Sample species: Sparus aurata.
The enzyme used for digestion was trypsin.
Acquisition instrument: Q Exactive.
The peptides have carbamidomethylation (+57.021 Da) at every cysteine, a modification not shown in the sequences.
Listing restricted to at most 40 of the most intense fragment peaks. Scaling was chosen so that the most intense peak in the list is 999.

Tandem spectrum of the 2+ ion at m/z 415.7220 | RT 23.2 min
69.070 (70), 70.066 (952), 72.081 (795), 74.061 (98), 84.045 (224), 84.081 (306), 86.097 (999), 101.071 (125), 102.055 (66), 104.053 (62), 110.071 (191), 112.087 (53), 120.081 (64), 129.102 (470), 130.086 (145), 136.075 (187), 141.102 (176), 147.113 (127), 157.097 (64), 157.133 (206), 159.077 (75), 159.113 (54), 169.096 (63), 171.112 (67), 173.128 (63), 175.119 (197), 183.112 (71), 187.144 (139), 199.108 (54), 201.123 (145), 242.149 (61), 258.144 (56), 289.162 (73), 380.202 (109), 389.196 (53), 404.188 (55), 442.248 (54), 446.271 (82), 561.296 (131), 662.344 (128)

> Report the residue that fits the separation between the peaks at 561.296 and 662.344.
gap=101.048; residue=threonine (T); residue mass=101.048

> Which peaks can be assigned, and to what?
{"175.12": "y1 +R", "446.27": "y4 +LTG", "561.30": "y5 +D", "662.34": "y6 +T", "380.20": "y7 2+ +P", "169.10": "b2 +AP", "141.10": "a2", "242.15": "a3", "159.08": "internal TG", "171.11": "internal PT-CO", "199.11": "internal PT", "70.07": "immonium P", "74.06": "immonium T", "86.10": "immonium L/I", "112.09": "immonium R-NH3"}

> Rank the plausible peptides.
  APTDLTGR (99%)

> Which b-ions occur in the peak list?
b2.

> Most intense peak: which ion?
Identity of m/z 86.097: immonium L/I - the immonium ion of leucine or isoleucine.